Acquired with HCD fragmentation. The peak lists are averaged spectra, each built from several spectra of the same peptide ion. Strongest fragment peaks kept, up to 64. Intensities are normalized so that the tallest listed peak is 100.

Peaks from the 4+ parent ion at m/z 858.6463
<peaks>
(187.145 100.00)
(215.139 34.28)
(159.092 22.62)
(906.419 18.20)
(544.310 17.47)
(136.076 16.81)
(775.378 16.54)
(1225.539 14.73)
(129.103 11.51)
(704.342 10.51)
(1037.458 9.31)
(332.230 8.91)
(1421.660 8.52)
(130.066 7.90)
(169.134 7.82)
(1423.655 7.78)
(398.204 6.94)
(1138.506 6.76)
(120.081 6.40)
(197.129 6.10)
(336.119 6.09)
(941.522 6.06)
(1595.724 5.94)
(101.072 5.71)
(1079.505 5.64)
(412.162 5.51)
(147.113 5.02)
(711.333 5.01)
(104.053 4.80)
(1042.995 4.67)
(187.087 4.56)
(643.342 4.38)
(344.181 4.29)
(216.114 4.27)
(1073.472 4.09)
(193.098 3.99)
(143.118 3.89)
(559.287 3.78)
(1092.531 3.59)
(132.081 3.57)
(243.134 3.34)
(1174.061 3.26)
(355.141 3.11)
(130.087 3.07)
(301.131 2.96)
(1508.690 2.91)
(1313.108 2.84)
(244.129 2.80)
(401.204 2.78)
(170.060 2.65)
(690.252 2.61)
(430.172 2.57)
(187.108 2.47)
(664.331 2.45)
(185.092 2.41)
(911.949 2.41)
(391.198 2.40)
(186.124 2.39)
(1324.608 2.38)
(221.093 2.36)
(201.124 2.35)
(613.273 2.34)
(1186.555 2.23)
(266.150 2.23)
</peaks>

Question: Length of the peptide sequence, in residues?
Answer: A total of 30 residues.

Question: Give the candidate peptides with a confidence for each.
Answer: TLEGWGYDYYVFDKVSSPVSTMMAC(+57.02)PDGKK
Conf.: 0.99
Other candidates: -

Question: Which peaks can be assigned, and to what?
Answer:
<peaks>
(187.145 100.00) a2
(215.139 34.28) b2
(159.092 22.62) immonium W
(906.419 18.20) y8
(544.310 17.47) y5
(136.076 16.81) immonium Y
(775.378 16.54) y7
(1225.539 14.73) y11
(129.103 11.51) y1-H2O
(704.342 10.51) y6
(1037.458 9.31) y9
(332.230 8.91) y3
(1421.660 8.52) y13
(130.066 7.90) ?
(169.134 7.82) ?
(1423.655 7.78) ?
(398.204 6.94) int. PDGK
(1138.506 6.76) y10
(120.081 6.40) immonium F
(197.129 6.10) b2-H2O
(336.119 6.09) int. GYD
(941.522 6.06) ?
(1595.724 5.94) y15
(101.072 5.71) ?
(1079.505 5.64) ?
(412.162 5.51) ?
(147.113 5.02) y1
(711.333 5.01) y13++
(104.053 4.80) immonium M
(1042.995 4.67) y19++
(187.087 4.56) ?
(643.342 4.38) ?
(344.181 4.29) b3
(216.114 4.27) ?
(1073.472 4.09) ?
(193.098 3.99) int. GY-CO
(143.118 3.89) ?
(559.287 3.78) ?
(1092.531 3.59) y20++
(132.081 3.57) ?
(243.134 3.34) int. LE
(1174.061 3.26) y21++
(355.141 3.11) ?
(130.087 3.07) y1-NH3
(301.131 2.96) int. GWG
(1508.690 2.91) y14
(1313.108 2.84) y23++
(244.129 2.80) int. DK
(401.204 2.78) b4
(170.060 2.65) ?
(690.252 2.61) ?
(430.172 2.57) int. EGWG
(187.108 2.47) int. VS
(664.331 2.45) ?
(185.092 2.41) int. SP
(911.949 2.41) y17++
(391.198 2.40) int. FDK
(186.124 2.39) int. GK
(1324.608 2.38) y12
(221.093 2.36) int. GY
(201.124 2.35) ?
(613.273 2.34) y11++
(1186.555 2.23) ?
(266.150 2.23) ?
</peaks>

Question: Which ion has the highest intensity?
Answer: For m/z 187.145, the assignment is a2: the first 2 residues (TL), charge 1+, minus CO.

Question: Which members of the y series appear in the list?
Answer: y1, y3, y5, y6, y7, y8, y9, y10, y11, y12, y13, y14, y15, y17, y19, y20, y21 and y23.

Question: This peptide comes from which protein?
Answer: Ecotin (eco, P23827), residues 83 to 112.

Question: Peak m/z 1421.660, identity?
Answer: The ion y13 gives the peak at m/z 1421.660; it corresponds to the last 13 residues (PVSTMMACPDGKK), charge 1+.